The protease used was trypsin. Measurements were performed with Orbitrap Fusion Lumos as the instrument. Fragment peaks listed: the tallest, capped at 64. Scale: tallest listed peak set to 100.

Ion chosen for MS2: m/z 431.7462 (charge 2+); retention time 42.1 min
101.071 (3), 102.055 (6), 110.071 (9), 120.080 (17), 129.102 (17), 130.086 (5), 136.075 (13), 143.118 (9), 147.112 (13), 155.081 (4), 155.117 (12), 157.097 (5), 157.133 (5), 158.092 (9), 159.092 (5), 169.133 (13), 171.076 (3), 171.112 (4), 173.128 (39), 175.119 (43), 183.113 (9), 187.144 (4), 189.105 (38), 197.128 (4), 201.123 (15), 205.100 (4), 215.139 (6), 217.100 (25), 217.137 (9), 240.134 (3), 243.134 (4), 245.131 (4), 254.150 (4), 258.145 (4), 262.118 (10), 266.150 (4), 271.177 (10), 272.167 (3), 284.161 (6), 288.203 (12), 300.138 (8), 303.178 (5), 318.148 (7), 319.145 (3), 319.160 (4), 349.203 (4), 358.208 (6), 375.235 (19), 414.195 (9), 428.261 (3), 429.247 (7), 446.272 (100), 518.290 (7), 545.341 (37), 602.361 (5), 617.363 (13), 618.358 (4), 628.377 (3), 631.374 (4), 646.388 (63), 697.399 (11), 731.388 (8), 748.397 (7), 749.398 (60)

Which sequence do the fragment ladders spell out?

Given a precursor m/z of 431.7462 and a charge of 2+, the neutral mass equals 861.478 Da.

y-ion ladder, read starting at the C-terminus, from H2O plus a proton (19.018):
y1 175.119: +156.101 = R
y2 288.203: +113.084 = L/I
y3 375.235: +87.032 = S
y4 446.272: +71.037 = A
y5 545.341: +99.069 = V
y6 646.388: +101.047 = T
y7 749.398: +103.010 = C
Last y -> MH+ (whole peptide): 113.09 = L/I

b series | from N-terminus | start H+ (1.007):
b2 217.100: +216.093 = a mass that would fit D + T, or E + S
b3 318.148: +101.048 = T

The peptide assignment is LCTVASLR, for which the calculated mass is 861.474 Da. The ladders do not distinguish L from I.

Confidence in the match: confident
Fragment assignments: [(143.118, "int(VA-CO)"), (158.092, "y(1)-NH3"), (171.112, "int(VA)"), (173.128, "int(TV-CO)"), (175.119, "y(1)"), (183.113, "int(TV-H2O)"), (189.105, "a(2)"), (201.123, "int(TV)"), (217.100, "b(2)"), (240.134, "int(VAS-H2O)"), (258.145, "int(VAS)"), (271.177, "y(2)-NH3"), (288.203, "y(2)"), (300.138, "b(3)-H2O"), (318.148, "b(3)"), (358.208, "y(3)-NH3"), (375.235, "y(3)"), (428.261, "y(4)-H2O"), (429.247, "y(4)-NH3"), (446.272, "y(4)"), (545.341, "y(5)"), (628.377, "y(6)-H2O"), (646.388, "y(6)"), (731.388, "y(7)-H2O"), (749.398, "y(7)")]